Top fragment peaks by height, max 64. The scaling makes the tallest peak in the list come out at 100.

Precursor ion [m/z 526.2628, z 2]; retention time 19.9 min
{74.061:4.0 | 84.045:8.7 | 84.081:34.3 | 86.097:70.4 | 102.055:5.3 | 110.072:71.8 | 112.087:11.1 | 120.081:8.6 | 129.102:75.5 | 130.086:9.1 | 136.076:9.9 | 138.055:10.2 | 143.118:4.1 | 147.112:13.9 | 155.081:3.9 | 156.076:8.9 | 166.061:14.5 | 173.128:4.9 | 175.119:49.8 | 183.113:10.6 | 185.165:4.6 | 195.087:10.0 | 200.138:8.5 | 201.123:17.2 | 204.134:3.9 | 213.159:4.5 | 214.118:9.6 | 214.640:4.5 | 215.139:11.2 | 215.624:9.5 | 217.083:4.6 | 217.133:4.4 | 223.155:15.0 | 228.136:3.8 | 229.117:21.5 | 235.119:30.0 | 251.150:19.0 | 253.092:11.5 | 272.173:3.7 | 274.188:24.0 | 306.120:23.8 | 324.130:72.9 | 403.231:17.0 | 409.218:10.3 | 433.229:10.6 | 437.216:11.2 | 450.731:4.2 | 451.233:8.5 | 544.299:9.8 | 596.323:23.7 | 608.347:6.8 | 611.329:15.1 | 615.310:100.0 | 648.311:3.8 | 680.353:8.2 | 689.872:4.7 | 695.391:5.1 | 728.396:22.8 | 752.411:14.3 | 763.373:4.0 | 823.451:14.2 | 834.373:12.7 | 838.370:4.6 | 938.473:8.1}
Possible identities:
1) ADHLPDEVR | confident, 99%
Modifications: none | Calculated monoisotopic mass: 1050.5094 Da | Mass error: +1.5 ppm | Intensity explained: 56% | Bond coverage: 6 of 8 | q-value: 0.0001 | From protein: Cyclohex-1-ene-1-carboxylate:CoA ligase (FRAAL3497, Q0RK20)
Peak identities: 615.310 = y5 | 324.130 = b3 | 110.072 = imm. H | 86.097 = imm. L/I | 175.119 = y1 | 274.188 = y2 | 306.120 = b3-H2O | 728.396 = y6 | 229.117 = internal-EV | 251.150 = internal-HL | 201.123 = internal-EV-CO | 403.231 = y3 | 223.155 = internal-HL-CO | 253.092 = internal-DH | 437.216 = b4 | 112.087 = imm. R-NH3 | 433.229 = y7^2 | 409.218 = a4 | 84.045 = imm. E-H2O | 102.055 = imm. E

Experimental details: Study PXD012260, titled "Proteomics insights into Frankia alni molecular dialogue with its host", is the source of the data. The sample material stems from Frankia alni ACN14a. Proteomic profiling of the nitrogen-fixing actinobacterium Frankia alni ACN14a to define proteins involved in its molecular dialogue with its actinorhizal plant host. Sample details: strain: ACN14a. Digestion protease: trypsin. The instrument in this experiment was Q Exactive.